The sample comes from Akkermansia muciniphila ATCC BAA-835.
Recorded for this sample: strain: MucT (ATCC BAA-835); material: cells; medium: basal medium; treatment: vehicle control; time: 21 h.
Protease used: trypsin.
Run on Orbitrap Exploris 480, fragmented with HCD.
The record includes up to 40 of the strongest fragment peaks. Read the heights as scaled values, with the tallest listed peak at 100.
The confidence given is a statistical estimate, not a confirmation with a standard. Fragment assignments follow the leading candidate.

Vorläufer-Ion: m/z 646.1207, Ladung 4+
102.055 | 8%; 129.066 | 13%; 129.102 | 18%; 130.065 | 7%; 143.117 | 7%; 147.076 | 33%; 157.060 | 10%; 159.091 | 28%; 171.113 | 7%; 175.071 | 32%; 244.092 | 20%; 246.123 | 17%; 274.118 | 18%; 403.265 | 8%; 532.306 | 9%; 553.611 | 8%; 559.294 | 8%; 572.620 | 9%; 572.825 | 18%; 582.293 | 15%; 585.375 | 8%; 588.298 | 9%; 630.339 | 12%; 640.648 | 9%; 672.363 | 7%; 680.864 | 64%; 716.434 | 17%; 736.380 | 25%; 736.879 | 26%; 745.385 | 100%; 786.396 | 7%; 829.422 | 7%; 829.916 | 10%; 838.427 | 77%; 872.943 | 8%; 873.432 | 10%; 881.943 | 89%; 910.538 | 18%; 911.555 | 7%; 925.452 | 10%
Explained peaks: y5 585.375; y8 +PVE 910.538; b2 +AV 171.113; a2 143.117; imm. E 102.055; imm. W 159.091
ID: AVLWVHGRLDIPEGKPVEPTLVR (about even, 60%)
Neutral mass: 2580.454 Da